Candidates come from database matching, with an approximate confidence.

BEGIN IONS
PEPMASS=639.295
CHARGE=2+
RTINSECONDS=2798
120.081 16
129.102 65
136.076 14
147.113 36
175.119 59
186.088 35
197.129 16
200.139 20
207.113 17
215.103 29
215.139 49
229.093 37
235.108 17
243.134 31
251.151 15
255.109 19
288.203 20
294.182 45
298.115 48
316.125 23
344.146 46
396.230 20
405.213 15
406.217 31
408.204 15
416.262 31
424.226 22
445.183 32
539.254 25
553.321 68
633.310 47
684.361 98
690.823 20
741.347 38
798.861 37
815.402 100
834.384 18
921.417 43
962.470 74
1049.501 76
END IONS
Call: [+43.0058]-GQSFMMHQIR [confident, 99%]
Monoisotopic mass: 1276.5805 Da
Share of listed intensity explained: 50%
Backbone bonds with an ion: 8 of 9
From protein: Pseudouridylate synthase 1 homolog (PUS1, Q9Y606)
Protein positions: 286-295
Organism: Homo sapiens
Observed mass: 1276.575 Da
Fragment ions: 120.08 -> Imm-F | 175.12 -> y1 | 207.11 -> internal-SF-CO | 229.09 -> b2 | 235.11 -> internal-SF | 288.20 -> y2 | 298.12 -> b3-H2O | 316.13 -> b3 | 408.20 -> y6²⁺ | 416.26 -> y3 | 445.18 -> b4-H2O | 553.32 -> y4 | 684.36 -> y5 | 815.40 -> y6 | 962.47 -> y7 | 1049.50 -> y8

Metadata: Species: Homo sapiens. Proteins were subjected to digestion with trypsin. Fragmentation by HCD.